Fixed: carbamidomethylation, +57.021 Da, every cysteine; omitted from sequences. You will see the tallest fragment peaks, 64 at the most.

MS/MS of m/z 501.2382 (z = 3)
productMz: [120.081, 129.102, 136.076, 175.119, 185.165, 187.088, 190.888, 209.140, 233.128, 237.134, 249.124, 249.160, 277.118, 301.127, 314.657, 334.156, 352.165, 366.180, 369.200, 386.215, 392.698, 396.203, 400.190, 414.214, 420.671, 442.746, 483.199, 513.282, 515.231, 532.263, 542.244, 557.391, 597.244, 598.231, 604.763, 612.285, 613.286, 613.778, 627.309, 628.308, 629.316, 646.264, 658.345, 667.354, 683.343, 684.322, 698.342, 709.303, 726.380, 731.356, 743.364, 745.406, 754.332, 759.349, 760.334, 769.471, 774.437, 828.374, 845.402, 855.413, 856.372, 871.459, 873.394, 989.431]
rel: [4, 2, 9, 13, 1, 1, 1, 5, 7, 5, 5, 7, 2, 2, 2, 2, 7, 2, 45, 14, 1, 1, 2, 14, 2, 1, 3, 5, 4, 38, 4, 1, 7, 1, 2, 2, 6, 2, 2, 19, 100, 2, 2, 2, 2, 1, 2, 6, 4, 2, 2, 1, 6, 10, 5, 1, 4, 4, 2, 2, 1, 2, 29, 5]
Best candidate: LYHVDMNPYGHR - near certain
PTMs: none; Formula: C67H96N20O18S; Explained intensity: 79%; Bond coverage: 9 of 11; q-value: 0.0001; Order taken from the database: L1-Y2, G10-H11
Fragment ions:
136.076 → imm Y
175.119 → y1
209.140 → internal-HV-28
237.134 → internal-HV
249.160 → a2
301.127 → internal-YH
314.657 → b5(2+)
352.165 → internal-HVD
369.200 → y3
386.215 → a3
396.203 → b3-18
414.214 → b3
483.199 → internal-HVDM
513.282 → b4
515.231 → y4-17
532.263 → y4
604.763 → y10-17(2+)
612.285 → y5-17
613.286 → y10(2+)
628.308 → b5
629.316 → y5
731.356 → a6
743.364 → y6
759.349 → b6
845.402 → a7
856.372 → b7-17
873.394 → b7
989.431 → y8

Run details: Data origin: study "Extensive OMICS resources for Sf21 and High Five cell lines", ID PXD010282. The study covers Spodoptera frugiperda and Trichoplusia ni. The sample: strain: High Five; material: cells; extract: tryptic peptides, high pH reversed-phase prefractionated; method: MaxQuant Andromeda peak list, HCD FTMS. Cleaved with trypsin. Fragments with a clear isotope pattern were recalculated as singly charged ions.